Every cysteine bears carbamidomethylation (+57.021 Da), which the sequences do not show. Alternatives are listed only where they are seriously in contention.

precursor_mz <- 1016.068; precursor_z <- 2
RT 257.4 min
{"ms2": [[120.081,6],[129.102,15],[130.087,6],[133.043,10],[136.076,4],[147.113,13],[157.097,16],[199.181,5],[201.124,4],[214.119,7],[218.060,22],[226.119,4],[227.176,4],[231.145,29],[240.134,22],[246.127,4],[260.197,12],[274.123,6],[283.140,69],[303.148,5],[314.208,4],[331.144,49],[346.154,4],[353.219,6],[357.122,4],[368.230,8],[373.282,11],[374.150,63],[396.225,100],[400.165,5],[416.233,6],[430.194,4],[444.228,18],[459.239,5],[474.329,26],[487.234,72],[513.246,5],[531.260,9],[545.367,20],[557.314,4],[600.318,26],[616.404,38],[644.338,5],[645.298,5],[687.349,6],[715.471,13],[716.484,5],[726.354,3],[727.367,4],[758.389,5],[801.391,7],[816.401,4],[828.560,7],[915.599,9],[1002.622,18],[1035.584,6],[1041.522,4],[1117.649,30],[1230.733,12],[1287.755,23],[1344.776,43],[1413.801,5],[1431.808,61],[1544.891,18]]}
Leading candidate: (carb)-IGCLLSGGLDSSLVAATLLK
Assignment confidence: almost certain, 99%
Molecular formula: C88H155N23O29S; Protein match: Asparagine synthetase [glutamine-hydrolyzing] (ASNS, P08243); Precursor neutral mass: 2030.121 Da; Order taken from the database: none
Assigned peaks: a1 = 129.102, y1-NH3 = 130.087, imm C(cam) = 133.043, y1 = 147.113, b1 = 157.097, internal-LL-CO = 199.181, internal-LS = 201.124, b2 = 214.119, internal-GC = 218.060, internal-LL = 227.176, internal-CL-CO = 246.127, y2 = 260.197, internal-CL = 274.123, internal-LLS = 314.208, internal-GCL = 331.144, a3 = 346.154, y3 = 373.282, b3 = 374.150, internal-GCLL = 444.228, a4 = 459.239, y4 = 474.329, b4 = 487.234, y5 = 545.367, b5 = 600.318, y6 = 616.404, b6 = 687.349, y7 = 715.471, b8 = 801.391, y8 = 828.560, y10 = 1002.622, y11 = 1117.649, y12 = 1230.733, y13 = 1287.755, y14 = 1344.776, y15-H2O = 1413.801, y15 = 1431.808, y16 = 1544.891

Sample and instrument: Sample source (organism): Homo sapiens. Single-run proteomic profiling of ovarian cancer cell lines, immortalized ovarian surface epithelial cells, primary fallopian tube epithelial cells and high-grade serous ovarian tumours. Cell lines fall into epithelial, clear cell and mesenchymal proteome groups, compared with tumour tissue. The sample: material: cell line; strain: SNU119. Protein cleavage by trypsin. Fragmentation: HCD.